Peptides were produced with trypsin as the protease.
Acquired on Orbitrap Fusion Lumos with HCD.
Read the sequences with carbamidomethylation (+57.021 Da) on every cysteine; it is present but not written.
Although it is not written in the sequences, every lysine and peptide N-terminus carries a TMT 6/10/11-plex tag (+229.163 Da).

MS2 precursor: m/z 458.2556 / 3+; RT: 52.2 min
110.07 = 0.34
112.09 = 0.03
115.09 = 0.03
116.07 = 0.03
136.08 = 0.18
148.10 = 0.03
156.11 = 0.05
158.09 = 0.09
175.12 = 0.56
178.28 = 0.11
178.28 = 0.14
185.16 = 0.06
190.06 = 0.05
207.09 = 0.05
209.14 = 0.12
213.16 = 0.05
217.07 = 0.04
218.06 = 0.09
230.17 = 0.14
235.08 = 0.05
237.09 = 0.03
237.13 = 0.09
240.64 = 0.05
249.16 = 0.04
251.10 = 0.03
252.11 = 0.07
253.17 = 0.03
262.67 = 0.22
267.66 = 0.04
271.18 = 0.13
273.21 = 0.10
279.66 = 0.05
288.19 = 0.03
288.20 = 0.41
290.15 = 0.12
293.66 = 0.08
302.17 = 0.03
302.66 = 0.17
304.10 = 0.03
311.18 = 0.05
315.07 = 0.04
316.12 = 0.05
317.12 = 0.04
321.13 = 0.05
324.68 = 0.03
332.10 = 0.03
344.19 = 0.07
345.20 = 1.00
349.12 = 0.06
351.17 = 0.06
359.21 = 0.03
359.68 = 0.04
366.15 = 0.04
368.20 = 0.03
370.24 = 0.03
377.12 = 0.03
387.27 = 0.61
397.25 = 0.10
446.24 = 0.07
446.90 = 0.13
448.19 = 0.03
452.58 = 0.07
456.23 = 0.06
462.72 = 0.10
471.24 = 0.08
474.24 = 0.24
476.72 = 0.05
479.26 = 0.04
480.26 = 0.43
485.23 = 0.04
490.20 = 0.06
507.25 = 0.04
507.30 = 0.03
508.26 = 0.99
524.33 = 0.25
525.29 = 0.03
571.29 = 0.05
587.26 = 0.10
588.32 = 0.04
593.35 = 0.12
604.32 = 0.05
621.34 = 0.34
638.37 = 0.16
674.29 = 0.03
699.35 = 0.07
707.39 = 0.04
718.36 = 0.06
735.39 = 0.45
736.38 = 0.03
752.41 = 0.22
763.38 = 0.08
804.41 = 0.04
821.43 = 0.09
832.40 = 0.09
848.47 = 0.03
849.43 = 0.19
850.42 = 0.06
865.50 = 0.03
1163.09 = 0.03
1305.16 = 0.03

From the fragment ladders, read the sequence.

Neutral precursor mass: 1371.745 Da, from m/z 458.2556 at charge 3+.

y series read C-terminus first; origin at water plus a proton (19.018):
y1 175.12: +156.10 = R
y2 288.20: +113.08 = L/I
y3 387.27: +99.07 = V
y4 524.33: +137.06 = H
y5 638.37: +114.04 = N
y6 752.41: +114.04 = N
y7 865.50: +113.09 = L/I
The whole peptide (MH+) lies 507.25 above the last y ion, matching maybe D + Y, or F + M, or M + M(+15.99), after taking off the terminal +229.16; order not shown

Series: b; read from: N-terminus; start: a proton (1.007):
b1 345.20: +344.19 = D with the terminal +229.16
b2 508.26: +163.06 = Y
b3 621.34: +113.08 = L/I
b4 735.39: +114.05 = N
b5 849.43: +114.04 = N

Match = DYINNHVLR, mass (calc.) = 1371.746 Da. The ladders do not distinguish L from I.

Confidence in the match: 0.99
Marked peaks: immonium H 110.07, immonium R-NH3 112.09, immonium Y 136.08, y1-NH3 158.09, y1 175.12, internal VL-CO 185.16, internal HV-CO 209.14, internal VL 213.16, tag ion 230.17, internal HV 237.13, internal NH 252.11, y4++ 262.67, y2-NH3 271.18, y2 288.20, y5-NH3++ 311.18, b1 345.20, internal NHV 351.17, internal NNH 366.15, y6-NH3++ 368.20, y3-NH3 370.24, y3 387.27, precursor-NH3+++ 452.58, a2 480.26, b6-NH3++ 485.23, y4-NH3 507.30, b2 508.26, y4 524.33, a3 593.35, b3 621.34, y5 638.37, a4 707.39, b4-NH3 718.36, b4 735.39, y6 752.41, a5 821.43, b5-NH3 832.40, y7-NH3 848.47, b5 849.43, y7 865.50